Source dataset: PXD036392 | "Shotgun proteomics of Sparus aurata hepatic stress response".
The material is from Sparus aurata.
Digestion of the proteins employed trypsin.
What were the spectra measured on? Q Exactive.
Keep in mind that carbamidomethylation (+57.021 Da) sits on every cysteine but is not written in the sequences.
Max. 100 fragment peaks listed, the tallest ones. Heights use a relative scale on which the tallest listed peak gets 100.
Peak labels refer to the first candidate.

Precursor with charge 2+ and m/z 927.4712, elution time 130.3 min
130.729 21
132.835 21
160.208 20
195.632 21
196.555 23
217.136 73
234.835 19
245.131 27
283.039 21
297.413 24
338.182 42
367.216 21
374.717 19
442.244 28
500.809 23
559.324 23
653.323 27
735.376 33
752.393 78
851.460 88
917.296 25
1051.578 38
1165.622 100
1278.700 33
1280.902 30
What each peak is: {"a2": 217.136, "b2": 245.131, "y2": 338.182, "y5": 653.323, "y6": 752.393, "y7": 851.460, "y9": 1051.578, "y10": 1165.622, "y11": 1278.700}
Best hit: MLSDELNTVVVSVEYR
Probability correct: 99%
PTMs: none
Formula: C80H132N20O28S
Explained intensity: 57%
Backbone bonds with an ion: 8 of 15
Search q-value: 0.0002
Source protein: Neutral cholesterol ester hydrolase 1 (nceh1a, A0A671WPV2)
Species: Sparus aurata
Measured neutral mass: 1852.928 Da
Order not shown by the fragments: M1-L2, S3-E5, T8-V9, S12-E14, Y15-R16